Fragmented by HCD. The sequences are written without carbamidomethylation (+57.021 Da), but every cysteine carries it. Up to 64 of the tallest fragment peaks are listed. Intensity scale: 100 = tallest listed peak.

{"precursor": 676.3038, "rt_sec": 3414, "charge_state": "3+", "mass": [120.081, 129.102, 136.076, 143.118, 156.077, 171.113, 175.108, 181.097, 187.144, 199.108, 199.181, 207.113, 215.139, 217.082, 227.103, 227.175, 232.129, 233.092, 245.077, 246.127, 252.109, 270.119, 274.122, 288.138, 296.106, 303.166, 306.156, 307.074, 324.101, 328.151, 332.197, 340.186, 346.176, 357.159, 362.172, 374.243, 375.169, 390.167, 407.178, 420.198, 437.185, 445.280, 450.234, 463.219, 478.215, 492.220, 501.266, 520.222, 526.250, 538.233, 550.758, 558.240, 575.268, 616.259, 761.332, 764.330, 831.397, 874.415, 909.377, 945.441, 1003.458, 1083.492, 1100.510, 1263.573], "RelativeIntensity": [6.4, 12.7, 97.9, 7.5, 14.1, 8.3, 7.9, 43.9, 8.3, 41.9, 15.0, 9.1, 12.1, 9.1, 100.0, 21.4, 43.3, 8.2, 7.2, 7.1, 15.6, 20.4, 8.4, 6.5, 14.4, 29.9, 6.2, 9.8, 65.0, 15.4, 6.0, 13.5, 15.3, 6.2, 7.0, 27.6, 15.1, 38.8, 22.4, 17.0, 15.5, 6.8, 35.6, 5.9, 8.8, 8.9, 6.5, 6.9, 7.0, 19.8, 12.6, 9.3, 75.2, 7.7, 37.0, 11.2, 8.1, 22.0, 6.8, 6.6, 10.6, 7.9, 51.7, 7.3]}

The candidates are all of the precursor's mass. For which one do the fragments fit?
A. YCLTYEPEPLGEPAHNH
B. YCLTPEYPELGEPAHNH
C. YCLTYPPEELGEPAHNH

YCLTPEYPELGEPAHNH, choice B. Matched b and y ions: 13 for A, 16 for B and 12 for C.

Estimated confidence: 0.99
Interpreted peaks: imm Y = 136.076; internal LG-CO = 143.118; y1 = 156.077; internal LG = 171.113; internal TP-H2O = 181.097; internal LT-CO = 187.144; internal TP = 199.108; internal LT = 215.139; internal PE = 227.103; internal CL-CO = 246.127; y2-H2O = 252.109; y2 = 270.119; internal CL = 274.122; y5²⁺ = 288.138; a2 = 296.106; internal PAH = 306.156; b2 = 324.101; internal TPE = 328.151; internal PEL = 340.186; internal CLT-H2O = 357.159; internal CLT = 375.169; internal PEY = 390.167; y3 = 407.178; internal PAHN = 420.198; b3 = 437.185; y4 = 478.215; b4-H2O = 520.222; internal PELGE = 526.250; b4 = 538.233; y10²⁺ = 550.758; y5-NH3 = 558.240; y5 = 575.268; internal PEYPE = 616.259; y7 = 761.332; b6 = 764.330; y8 = 874.415; b7-H2O = 909.377; y9 = 1003.458; y10-NH3 = 1083.492; y10 = 1100.510; y11 = 1263.573